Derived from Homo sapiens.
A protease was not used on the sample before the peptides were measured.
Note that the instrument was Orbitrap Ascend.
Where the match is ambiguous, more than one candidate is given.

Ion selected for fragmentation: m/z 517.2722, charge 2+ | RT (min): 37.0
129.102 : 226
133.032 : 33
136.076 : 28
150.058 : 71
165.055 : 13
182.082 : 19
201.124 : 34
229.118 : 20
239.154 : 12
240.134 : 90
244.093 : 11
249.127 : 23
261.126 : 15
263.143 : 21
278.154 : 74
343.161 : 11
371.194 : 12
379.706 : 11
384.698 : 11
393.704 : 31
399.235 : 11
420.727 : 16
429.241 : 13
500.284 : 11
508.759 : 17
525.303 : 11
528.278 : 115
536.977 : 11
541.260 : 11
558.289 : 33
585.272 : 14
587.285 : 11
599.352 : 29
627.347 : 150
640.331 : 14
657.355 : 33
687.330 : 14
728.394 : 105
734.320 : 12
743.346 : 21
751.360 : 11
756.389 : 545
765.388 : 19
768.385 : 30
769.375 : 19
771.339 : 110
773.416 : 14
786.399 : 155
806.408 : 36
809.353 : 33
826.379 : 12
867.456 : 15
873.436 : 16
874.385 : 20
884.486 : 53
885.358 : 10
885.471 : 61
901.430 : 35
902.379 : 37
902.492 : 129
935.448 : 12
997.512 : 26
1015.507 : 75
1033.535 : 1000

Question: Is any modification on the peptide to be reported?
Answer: No modifications to list.

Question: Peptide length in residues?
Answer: Residue count: 8.

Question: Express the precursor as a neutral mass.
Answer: 1032.530 Da, where the mass equals 2 times (m/z − 1.00728).

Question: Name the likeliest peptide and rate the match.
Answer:
1. REIEVEKM | confident

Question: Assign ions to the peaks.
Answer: y1 150.06 | y2 278.15 | b3 399.24 | b4 528.28 | b5 627.35 | b6 756.39 | b7 884.49 | y2-NH3 261.13 | b7-NH3 867.46 | a4 500.28 | a5 599.35 | a6 728.39 | prec-NH3++ 508.76 | prec 1033.54

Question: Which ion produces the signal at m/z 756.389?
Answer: The ion at m/z 756.389 is b6, corresponding to the first 6 residues (REIEVE), charge 1+.

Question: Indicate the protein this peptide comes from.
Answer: Chromosome transmission fidelity protein 18 homolog (CHTF18, Q8WVB6), residues 846 to 853.

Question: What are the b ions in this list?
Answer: b3, b4, b5, b6 and b7.